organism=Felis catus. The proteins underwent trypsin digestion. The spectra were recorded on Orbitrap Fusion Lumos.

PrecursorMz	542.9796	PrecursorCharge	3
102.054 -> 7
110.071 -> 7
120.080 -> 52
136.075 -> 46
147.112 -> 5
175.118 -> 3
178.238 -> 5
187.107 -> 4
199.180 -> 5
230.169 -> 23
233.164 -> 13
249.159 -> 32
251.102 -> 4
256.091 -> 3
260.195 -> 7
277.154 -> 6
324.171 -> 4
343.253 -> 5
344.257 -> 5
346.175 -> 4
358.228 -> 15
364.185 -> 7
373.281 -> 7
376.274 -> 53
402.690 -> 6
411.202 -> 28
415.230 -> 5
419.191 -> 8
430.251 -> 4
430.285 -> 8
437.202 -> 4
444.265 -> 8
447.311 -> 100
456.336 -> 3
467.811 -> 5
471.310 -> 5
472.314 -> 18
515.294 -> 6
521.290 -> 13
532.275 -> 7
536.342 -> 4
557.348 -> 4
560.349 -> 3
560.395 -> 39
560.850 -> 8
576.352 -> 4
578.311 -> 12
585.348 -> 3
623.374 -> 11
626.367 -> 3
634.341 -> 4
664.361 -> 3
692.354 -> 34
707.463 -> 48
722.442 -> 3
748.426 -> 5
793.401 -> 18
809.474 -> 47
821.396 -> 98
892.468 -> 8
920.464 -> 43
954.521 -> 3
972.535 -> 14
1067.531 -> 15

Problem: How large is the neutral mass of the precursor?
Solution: The value is 1625.917 Da, the product of (m/z − 1.00728) and 3.

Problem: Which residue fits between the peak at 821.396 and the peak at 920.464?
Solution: The gap is 99.068, which matches valine (V), residue mass 99.068.

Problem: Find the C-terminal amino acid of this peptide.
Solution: Lysine (K)

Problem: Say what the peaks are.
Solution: 376.274 (y1); 447.311 (y2); 560.395 (y3); 707.463 (y4); 358.228 (b1); 521.290 (b2); 578.311 (b3); 692.354 (b4); 821.396 (b5); 920.464 (b6); 1067.531 (b7); 430.285 (y2-NH3); 664.361 (a4); 793.401 (a5); 892.468 (a6); 102.054 (immonium E); 120.080 (immonium F); 136.075 (immonium Y); 230.169 (cleaved tag)

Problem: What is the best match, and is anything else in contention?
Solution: {"[TMT6plex]-QYGNEVFLAK[TMT6plex]": "99%"}